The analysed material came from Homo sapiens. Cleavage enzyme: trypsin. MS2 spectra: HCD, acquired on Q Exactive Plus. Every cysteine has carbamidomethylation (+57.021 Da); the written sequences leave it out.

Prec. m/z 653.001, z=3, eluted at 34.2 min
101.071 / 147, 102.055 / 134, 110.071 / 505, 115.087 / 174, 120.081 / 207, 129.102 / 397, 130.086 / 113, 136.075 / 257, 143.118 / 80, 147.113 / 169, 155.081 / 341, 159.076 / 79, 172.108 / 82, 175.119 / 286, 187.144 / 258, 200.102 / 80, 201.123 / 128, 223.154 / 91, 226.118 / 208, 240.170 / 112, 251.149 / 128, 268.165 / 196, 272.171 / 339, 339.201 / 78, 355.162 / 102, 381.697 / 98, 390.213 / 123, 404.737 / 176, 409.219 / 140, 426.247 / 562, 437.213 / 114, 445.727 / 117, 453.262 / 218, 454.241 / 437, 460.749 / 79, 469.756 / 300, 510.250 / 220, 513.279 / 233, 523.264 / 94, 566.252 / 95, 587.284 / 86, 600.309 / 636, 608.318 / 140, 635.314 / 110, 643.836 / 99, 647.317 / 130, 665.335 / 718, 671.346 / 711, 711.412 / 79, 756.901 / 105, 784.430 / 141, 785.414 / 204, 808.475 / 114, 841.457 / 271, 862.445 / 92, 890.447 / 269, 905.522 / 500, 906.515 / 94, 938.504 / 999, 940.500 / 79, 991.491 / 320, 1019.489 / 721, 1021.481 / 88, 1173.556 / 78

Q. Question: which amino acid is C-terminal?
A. Arginine, written R.

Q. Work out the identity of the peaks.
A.
938.50,y10
1019.49,b10
665.34,b7
671.35,y7
600.31,y6
426.25,y4
454.24,b4
155.08,PG internal
991.49,a10
469.76,y10^2+
175.12,y1
841.46,y9
890.45,b9
513.28,y5
510.25,b10^2+
226.12,PQ internal
268.17,PGL internal
101.07,Q immonium
784.43,y8
409.22,y4-NH3
608.32,b6
102.06,E immonium
445.73,b9^2+
437.21,b4-NH3
635.31,b13-NH3^2+
355.16,PQE internal
381.70,b8^2+
587.28,b12^2+
159.08,AS internal
460.75,y10-H2O^2+
1173.56,b12
339.20,PGLA internal

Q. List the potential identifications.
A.
1. RPAEPGGPQEPGLASSPPGR, confident

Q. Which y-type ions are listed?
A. y1, y4, y5, y6, y7, y8, y9 and y10.

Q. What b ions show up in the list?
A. b4, b6, b7, b8, b9, b10 and b12.

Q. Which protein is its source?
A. ATP-binding cassette sub-family A member 2 (ABCA2, Q9BZC7), residues 1223 to 1242.